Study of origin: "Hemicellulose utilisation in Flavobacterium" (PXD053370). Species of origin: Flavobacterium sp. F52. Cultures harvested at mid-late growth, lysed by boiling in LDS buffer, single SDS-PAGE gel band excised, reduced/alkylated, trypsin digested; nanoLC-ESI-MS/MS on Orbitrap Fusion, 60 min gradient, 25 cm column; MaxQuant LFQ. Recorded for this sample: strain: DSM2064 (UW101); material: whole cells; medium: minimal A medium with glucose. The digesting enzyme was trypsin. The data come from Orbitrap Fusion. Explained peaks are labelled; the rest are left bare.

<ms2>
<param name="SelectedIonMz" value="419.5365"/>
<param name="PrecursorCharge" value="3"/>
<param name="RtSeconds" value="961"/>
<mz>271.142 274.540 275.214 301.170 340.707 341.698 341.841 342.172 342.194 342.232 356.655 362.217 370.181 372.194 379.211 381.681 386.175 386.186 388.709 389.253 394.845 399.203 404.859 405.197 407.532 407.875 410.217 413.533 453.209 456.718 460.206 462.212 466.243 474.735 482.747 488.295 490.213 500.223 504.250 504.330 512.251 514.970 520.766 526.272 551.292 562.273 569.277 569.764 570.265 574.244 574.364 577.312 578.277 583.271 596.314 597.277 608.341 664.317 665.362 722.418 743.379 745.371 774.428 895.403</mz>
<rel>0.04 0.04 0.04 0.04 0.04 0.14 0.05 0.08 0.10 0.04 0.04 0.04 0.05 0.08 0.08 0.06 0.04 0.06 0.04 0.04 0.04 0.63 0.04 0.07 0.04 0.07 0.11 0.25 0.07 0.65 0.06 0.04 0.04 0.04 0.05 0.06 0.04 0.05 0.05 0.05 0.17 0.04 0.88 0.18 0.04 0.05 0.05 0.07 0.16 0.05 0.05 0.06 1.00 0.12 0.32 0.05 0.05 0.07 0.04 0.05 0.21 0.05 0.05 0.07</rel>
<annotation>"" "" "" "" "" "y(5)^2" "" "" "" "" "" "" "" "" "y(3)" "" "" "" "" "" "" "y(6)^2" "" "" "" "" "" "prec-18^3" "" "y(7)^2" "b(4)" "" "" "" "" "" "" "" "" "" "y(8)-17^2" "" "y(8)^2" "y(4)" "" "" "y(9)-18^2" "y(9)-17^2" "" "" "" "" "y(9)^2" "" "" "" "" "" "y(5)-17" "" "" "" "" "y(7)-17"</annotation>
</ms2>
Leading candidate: TDKDDRFFGR
Confidence in the match: high, 99%
Modifications: none
Formula: C54H81N17O18
Error: -5.5 ppm
Matched intensity: 57%
Neutral mass: 1255.588 Da